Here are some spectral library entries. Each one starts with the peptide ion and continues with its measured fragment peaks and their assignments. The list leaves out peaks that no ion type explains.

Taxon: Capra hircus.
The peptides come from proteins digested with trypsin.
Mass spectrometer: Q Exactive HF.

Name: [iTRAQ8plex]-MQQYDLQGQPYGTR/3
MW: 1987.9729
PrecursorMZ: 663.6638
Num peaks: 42
101.071 74 imm Q
104.053 13 imm M
112.087 7 imm R-NH3
136.076 94 imm Y
158.092 11 y1-NH3
175.119 35 y1
186.087 20 internal QG
233.128 31 internal PY-CO
242.150 6 internal LQ
257.125 7 internal QQ
261.125 11 internal PY
276.169 5 y2
279.097 15 internal YD
297.157 10 y5++
314.148 6 internal QGQ
316.161 14 y3-NH3
318.145 9 internal PYG
333.188 21 y3
352.178 6 y6-H2O++
407.156 5 internal QYD
408.254 17 a1
436.250 100 b1
479.227 9 y4-NH3
496.250 24 y4
536.314 12 a2
564.307 62 b2
575.292 7 y5-H2O
576.279 26 y5-NH3
593.304 98 y5
675.339 5 b3-NH3
692.366 53 b3
704.338 7 y6-NH3
721.361 10 y6
761.357 7 y7-NH3
778.384 73 y7
855.432 9 b4
889.411 15 y8-NH3
906.443 29 y8
953.433 7 b5-NH3
970.456 63 b5
1019.524 13 y9
1134.551 9 y10
Confidence: firm